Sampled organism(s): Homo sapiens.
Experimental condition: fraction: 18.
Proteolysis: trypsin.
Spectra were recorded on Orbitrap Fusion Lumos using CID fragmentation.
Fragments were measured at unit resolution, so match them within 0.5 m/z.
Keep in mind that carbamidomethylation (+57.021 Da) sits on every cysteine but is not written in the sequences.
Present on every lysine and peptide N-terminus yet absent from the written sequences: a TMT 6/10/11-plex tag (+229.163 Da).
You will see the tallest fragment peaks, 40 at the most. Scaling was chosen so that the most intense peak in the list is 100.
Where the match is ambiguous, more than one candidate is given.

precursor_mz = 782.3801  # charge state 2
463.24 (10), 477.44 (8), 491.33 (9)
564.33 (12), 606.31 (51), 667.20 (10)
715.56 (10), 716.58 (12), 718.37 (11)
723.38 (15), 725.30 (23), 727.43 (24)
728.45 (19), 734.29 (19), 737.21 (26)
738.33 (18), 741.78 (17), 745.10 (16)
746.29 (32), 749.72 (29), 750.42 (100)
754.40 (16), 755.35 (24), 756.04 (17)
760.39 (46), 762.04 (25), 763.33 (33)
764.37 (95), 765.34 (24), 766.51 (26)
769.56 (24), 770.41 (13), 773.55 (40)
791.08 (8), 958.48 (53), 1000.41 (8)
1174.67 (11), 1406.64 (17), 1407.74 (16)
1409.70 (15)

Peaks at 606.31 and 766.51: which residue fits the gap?
Gap 160.20: cysteine (C) with carbamidomethylation, residue mass 160.03.

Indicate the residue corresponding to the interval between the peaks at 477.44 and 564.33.
The distance between the peaks is 86.89, which fits the residue mass of serine (S), 87.03.

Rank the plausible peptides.
1) CTDCAYSTK 0.99

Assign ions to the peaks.
y6 (958.48), b3 (606.31), prec-H2O++ (773.55), b4 (766.51), y4 (727.43), y3 (564.33), y8 (1174.67), a2 (463.24), b2 (491.33), b6 (1000.41), y2 (477.44)